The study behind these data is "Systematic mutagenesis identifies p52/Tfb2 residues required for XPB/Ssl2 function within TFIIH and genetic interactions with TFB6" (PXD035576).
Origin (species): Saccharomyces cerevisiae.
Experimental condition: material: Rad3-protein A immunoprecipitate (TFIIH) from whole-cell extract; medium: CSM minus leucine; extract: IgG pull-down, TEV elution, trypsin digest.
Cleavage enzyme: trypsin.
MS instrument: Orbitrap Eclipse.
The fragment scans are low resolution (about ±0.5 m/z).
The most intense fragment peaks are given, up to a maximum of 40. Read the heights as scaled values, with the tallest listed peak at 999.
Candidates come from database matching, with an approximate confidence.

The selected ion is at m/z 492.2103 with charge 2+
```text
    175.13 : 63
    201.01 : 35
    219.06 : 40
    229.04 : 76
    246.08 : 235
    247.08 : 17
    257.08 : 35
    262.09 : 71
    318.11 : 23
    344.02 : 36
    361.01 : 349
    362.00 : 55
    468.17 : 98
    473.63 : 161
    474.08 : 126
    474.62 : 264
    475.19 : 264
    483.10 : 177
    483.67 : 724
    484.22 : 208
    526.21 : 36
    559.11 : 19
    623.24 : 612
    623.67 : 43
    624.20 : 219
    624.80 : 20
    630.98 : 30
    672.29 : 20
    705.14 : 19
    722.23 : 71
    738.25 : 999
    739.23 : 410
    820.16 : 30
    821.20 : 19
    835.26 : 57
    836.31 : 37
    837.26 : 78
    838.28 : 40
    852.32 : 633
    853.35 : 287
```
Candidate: MNDPTYDK 99%
Mods: none
Share of listed intensity explained: 64%
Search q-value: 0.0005
Taxon: Saccharomyces cerevisiae
Measured neutral mass: 982.406 Da
Ions assigned: 229.04 is b2-NH3 | 246.08 is b2 | 262.09 is y2 | 344.02 is b3-NH3 | 361.01 is b3 | 362.00 is b3 isotope | 483.10 is prec-H2O^2+ | 526.21 is y4 | 559.11 is b5 | 623.24 is y5 | 722.23 is b6 | 738.25 is y6 | 739.23 is y6 isotope | 820.16 is b7-NH3 | 821.20 is b7-NH3 isotope | 835.26 is y7-NH3 | 836.31 is y7-NH3 isotope | 837.26 is b7 | 838.28 is b7 isotope | 852.32 is y7 | 853.35 is y7 isotope